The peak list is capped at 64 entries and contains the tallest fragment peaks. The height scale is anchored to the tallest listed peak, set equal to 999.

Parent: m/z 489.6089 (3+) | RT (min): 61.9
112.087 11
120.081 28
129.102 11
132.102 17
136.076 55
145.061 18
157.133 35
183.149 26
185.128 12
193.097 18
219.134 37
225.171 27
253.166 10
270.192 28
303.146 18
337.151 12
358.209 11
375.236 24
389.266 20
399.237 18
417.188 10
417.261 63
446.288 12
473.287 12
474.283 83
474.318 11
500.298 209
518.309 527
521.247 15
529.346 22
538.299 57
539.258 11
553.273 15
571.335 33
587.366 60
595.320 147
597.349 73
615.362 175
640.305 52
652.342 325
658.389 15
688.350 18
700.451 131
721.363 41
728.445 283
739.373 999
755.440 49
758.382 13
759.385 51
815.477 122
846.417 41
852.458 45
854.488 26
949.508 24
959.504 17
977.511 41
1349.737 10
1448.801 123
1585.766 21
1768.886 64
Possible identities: {"RLFTPISGGYRTV": "near certain"}
Chemical formula: C67H107N19O18
Mass error: +0.5 ppm
Protein: Cytochrome P450 26B1 (CYP26B1, Q9NR63)
Residues: 363-375
Species: Homo sapiens
Precursor neutral mass: 1465.805 Da
Matched peaks: 112.09 -> R-NH3 immonium, 120.08 -> F immonium, 136.08 -> Y immonium, 145.06 -> internal-SG, 219.13 -> y2+, 253.17 -> b2-NH3+, 270.19 -> b2+, 358.21 -> y3-NH3+, 375.24 -> y3+, 389.27 -> a3+, 399.24 -> b7-H2O++, 417.26 -> b3+, 500.30 -> b4-H2O+, 518.31 -> b4+, 538.30 -> y4+, 587.37 -> a5+, 595.32 -> y5+, 597.35 -> b5-H2O+, 615.36 -> b5+, 652.34 -> y6+, 700.45 -> a6+, 721.36 -> y7-H2O+, 728.45 -> b6+, 739.37 -> y7+, 815.48 -> b7+, 852.46 -> y8+, 854.49 -> b8-H2O+, 949.51 -> y9+, 1349.74 -> b12+

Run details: Sample origin: Homo sapiens. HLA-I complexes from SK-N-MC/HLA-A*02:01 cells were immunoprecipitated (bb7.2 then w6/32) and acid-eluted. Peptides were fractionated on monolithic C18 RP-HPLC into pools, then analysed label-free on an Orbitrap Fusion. The sample: run type: fraction series; strain: SK-N-MC expressing HLA-A*02:01; material: cells; health: Ewing sarcoma; treatment: untreated; extract: HLA class I peptides (bb7.2 immunoprecipitation); fraction: 3. No enzymatic digestion preceded the measurement of these peptides. For these measurements the instrument was Orbitrap Fusion.